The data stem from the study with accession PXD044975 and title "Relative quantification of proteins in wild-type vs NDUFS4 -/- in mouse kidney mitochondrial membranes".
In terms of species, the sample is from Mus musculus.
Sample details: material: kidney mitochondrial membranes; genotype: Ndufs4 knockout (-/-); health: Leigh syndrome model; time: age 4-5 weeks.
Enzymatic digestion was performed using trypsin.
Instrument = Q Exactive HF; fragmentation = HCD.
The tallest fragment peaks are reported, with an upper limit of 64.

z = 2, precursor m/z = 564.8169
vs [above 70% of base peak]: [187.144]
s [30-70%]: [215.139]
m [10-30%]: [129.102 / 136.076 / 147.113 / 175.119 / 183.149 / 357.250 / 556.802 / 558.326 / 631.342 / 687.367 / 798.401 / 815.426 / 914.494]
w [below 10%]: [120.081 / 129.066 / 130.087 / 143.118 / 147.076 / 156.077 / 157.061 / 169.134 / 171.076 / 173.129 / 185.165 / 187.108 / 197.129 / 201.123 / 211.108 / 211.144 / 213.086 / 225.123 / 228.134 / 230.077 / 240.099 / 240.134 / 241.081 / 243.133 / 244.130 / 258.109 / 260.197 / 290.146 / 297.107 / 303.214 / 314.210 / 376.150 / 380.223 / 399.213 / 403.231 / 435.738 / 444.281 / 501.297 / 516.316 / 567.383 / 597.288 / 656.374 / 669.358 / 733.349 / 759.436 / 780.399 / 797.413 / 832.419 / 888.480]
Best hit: TLVQEGGSPIK, probability 99%
Elemental formula: C49H85N13O17
Bond coverage: 8 of 10
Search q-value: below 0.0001
Protein match: Succinyl-CoA:3-ketoacid coenzyme A transferase 1, mitochondrial (Oxct1, Q9D0K2)
Location: 163-173
Observed mass: 1127.619 Da
Termini: one end was not made by the enzyme
Stretches of unproven order: T1-L2
Interpreted peaks:
129.102,y1-H2O
130.087,y1-NH3
147.113,y1
183.149,internal PI-CO
187.144,a2
197.129,b2-H2O
211.144,internal PI
215.139,b2
228.134,internal VQ
240.099,internal QE-H2O
258.109,internal QE
260.197,y2
314.210,b3
357.250,y3
399.213,y8-H2O^2
444.281,y4
558.326,y6
669.358,y7-H2O
687.367,y7
797.413,y8-H2O
798.401,y8-NH3
815.426,y8
914.494,y9